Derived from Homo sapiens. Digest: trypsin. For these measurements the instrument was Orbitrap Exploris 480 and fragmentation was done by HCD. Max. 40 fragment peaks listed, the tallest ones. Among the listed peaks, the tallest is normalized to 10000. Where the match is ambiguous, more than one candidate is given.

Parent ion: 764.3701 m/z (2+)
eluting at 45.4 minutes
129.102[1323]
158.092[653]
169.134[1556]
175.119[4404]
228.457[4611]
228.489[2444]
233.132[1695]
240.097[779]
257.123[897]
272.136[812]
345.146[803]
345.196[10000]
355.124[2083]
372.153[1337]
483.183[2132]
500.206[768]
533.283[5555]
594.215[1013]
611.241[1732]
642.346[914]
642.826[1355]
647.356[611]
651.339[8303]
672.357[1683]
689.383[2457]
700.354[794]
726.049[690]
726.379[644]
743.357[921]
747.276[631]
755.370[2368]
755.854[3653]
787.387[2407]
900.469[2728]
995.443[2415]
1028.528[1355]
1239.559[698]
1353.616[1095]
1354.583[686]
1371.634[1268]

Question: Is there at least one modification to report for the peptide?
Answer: Yes. The peptide carries the following: cyclisation to pyroglutamate on the N-terminus.

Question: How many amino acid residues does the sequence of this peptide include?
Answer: 12 amino acid residues.

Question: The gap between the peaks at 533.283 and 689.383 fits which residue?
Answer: Delta = 156.100; match: arginine (R) (residue mass 156.101).

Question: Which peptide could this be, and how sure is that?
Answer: (-17.03)-QDQQQLDRPFNR
Chance of being right: 99%

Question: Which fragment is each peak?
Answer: y1-NH3 at 158.092, y1 at 175.119, int(QQ) at 257.123, y2-NH3 at 272.136, b3 at 355.124, int(DQQ) at 372.153, b4 at 483.183, int(DQQQ) at 500.206, y4 at 533.283, b5-NH3 at 594.215, b5 at 611.241, y10-NH3^2 at 642.826, y10^2 at 651.339, y5-NH3 at 672.357, y5 at 689.383, precursor-H2O^2 at 755.370, precursor-NH3^2 at 755.854, y6-NH3 at 787.387, y7-NH3 at 900.469, y8-NH3 at 1028.528, b11 at 1353.616